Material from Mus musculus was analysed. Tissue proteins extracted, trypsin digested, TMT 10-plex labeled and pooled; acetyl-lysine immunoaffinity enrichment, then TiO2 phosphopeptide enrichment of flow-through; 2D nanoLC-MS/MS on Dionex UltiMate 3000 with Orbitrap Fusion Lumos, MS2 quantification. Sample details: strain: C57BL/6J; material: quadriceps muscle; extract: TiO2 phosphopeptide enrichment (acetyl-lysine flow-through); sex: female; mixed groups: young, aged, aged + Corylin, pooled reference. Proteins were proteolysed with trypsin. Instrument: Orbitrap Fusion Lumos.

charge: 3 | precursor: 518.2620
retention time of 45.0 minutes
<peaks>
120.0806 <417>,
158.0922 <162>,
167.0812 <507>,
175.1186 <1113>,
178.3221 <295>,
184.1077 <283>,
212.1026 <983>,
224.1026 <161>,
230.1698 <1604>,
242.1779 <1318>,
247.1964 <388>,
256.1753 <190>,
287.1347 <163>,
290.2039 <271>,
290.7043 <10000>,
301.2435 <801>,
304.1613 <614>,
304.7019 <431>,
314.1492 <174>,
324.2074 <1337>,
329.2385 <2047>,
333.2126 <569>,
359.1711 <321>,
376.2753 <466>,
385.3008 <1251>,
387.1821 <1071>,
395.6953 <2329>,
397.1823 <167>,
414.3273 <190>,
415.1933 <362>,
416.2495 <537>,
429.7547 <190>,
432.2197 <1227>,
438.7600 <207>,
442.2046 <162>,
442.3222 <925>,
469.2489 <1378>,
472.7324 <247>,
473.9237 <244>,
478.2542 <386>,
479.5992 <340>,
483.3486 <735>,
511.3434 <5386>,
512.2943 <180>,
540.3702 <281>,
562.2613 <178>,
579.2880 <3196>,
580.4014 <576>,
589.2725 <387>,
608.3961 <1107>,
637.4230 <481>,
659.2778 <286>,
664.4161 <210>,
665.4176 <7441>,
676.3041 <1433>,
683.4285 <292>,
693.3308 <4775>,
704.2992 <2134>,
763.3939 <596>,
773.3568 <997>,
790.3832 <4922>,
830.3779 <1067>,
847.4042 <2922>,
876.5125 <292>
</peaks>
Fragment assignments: imm(F) 120.0806; y1-NH3 158.0922; y1 175.1186; internal PN-CO 184.1077; internal PN 212.1026; tag ion 230.1698; y2-NH3 287.1347; a1 301.2435; y2 304.1613; b1 329.2385; internal PNF 359.1711; y6-NH3²⁺ 387.1821; y6²⁺ 395.6953; a2 414.3273; y3-NH3 415.1933; y3 432.2197; b2 442.3222; y8²⁺ 472.7324; b3-H3PO4 511.3434; y4-NH3 562.2613; y4 579.2880; b4-H3PO4 608.3961; b5-H3PO4 665.4176; y5-NH3 676.3041; y5 693.3308; b5 763.3939; y6-NH3 773.3568; y6 790.3832; y7-NH3 830.3779; y7 847.4042; b7-H3PO4 876.5125
Proposed sequence: [TMT6plex]-VIS[Phospho]PGPNFQER
Est. probability: 99%
Other contenders: none close
Modifications: a TMT 6/10/11-plex tag on the N-terminus and phosphorylation on S3; Calculated mass: 1551.7649 Da; Precursor error: -0.5 ppm; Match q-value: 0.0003